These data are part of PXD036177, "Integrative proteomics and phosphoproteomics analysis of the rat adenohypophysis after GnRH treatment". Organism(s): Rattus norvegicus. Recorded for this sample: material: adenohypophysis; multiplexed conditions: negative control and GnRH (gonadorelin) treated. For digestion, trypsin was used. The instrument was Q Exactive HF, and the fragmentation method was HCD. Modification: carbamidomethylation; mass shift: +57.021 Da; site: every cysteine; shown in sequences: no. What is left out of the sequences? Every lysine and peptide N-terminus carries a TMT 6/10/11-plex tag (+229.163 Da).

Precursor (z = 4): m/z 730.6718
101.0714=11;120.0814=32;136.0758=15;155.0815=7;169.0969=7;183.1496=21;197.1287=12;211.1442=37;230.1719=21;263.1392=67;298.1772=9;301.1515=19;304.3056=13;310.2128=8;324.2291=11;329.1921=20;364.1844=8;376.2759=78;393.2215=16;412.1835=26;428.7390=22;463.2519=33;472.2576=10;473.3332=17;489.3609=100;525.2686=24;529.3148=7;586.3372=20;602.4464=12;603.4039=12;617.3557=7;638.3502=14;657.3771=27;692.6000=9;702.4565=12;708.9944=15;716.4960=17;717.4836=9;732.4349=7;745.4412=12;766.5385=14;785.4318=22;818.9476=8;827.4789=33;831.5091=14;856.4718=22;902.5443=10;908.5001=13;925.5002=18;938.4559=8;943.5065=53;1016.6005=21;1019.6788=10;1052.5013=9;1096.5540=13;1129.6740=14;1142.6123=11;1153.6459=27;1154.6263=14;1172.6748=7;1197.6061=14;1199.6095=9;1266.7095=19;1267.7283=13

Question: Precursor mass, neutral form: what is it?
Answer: (m/z − 1.00728) × 4 = 2918.658 Da.

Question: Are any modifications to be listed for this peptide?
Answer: None.

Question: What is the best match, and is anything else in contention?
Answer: GIEGAQASPLIPGAGEIINADNIIK, probability 0.99

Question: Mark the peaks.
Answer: imm(Q) (101.0714), int. PG (155.0815), int. PL-CO (183.1496), int. PL (211.1442), intact tag (230.1719), int. SPL (298.1772), int. PLI (324.2291), y1 (376.2759), int. PGAGE (412.1835), y2 (489.3609), int. PGAGEI (525.2686), b3 (529.3148), b4 (586.3372), y3 (602.4464), b5 (657.3771), y4 (716.4960), b6 (785.4318), y14-NH3²⁺ (818.9476), y14²⁺ (827.4789), y5 (831.5091), b7 (856.4718), y6 (902.5443), b8-H2O (925.5002), b8 (943.5065), y7 (1016.6005), y8 (1129.6740), b10 (1153.6459), b11 (1266.7095)

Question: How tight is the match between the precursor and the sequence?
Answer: By calculation the m/z is 730.6693, which means an error of +3.4 ppm.

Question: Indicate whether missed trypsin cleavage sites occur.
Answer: No site was missed.

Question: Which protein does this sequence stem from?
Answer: ATP-binding cassette sub-family D member 3 (Abcd3, P16970), residues 417 to 441.

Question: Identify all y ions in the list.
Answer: y1, y2, y3, y4, y5, y6, y7, y8 and y14.